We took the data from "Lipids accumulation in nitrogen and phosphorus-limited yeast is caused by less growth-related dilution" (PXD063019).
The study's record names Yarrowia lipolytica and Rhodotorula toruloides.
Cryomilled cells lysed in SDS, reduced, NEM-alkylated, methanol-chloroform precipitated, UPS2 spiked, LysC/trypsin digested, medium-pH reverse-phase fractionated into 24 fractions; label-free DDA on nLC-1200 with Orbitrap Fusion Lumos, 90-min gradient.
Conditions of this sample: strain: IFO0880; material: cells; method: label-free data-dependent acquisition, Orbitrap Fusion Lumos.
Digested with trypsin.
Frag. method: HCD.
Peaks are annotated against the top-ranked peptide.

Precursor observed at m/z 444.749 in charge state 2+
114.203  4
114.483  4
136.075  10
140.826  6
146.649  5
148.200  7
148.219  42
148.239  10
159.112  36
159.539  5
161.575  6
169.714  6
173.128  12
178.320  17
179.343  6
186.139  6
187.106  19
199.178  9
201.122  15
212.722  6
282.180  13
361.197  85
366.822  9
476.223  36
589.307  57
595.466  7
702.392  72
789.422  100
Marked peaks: y2 +WR 361.197, y3 +D 476.223, y4 +L 589.307, y5 +L 702.392, y6 +S 789.422, b2 +VS 187.106, b3-H2O 282.180, a2 159.112, int SL-CO 173.128, int SL 201.122
Suggested sequence: VSLLDWR (confidence 0.99)
Modifications: none
Elemental formula: C41H65N11O11
Theoretical neutral mass: 887.4865 Da
Share of listed intensity explained: 73%
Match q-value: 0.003
Cleavage: one end was not made by the enzyme
Residues whose order the peaks leave open: W6-R7